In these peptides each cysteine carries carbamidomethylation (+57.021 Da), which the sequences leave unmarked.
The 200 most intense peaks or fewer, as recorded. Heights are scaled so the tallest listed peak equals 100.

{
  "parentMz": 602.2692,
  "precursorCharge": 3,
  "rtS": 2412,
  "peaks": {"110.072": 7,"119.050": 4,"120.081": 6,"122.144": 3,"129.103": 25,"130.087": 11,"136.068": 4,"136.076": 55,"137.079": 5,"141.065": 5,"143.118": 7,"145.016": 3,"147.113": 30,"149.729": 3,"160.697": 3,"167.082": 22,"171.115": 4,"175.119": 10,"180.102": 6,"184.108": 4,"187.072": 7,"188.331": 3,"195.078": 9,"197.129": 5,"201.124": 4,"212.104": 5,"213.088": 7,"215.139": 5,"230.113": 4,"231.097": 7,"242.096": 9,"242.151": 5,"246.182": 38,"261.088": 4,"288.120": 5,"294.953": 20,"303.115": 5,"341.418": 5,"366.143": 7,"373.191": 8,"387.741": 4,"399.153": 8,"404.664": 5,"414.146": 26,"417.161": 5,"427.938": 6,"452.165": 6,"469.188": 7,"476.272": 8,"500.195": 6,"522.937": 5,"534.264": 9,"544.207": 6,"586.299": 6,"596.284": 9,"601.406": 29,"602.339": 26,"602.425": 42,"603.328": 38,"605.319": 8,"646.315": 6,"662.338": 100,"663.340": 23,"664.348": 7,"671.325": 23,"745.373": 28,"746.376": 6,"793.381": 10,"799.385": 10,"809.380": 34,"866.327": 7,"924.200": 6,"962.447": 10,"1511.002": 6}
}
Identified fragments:
y(1) +K: 147.113
y(2) +V: 246.182
y(4) +TE: 476.272
y(5) +E: 605.319
y(6) +G: 662.338
y(7) +M[Oxidation]: 809.380
y(1)-H2O: 129.103
y(1)-NH3: 130.087
y(7)-CH4SO: 745.373
y(9)-NH3: 962.447
b(2)-H2O: 242.096
b(4)-NH3: 414.146
b(5)-H2O: 544.207
b(8)-NH3: 866.327
int GL-CO: 143.118
int GL: 171.115
int GE: 187.072
int ET-H2O: 213.088
int ET: 231.097
int GET: 288.120
int MNG: 303.115
int GETE: 417.161
imm Y: 136.076
imm Y M+1: 137.079
y(6) M+1: 663.340
y(6) M+2: 664.348
y(7)-CH4SO M+1: 746.376
Best candidate: QMNGMYTGLM[Oxidation]GETEVK
Reliability: 90%
Chemical formula: C74H121N19O27S3; Calculated monoisotopic mass: 1803.7841 Da; Matched intensity: 53%; Cleavages seen: 6 of 15; Organism: Homo sapiens; Observed mass: 1803.786 Da

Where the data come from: organism=Homo sapiens. Protein cleavage by trypsin. The spectra were recorded with HCD fragmentation.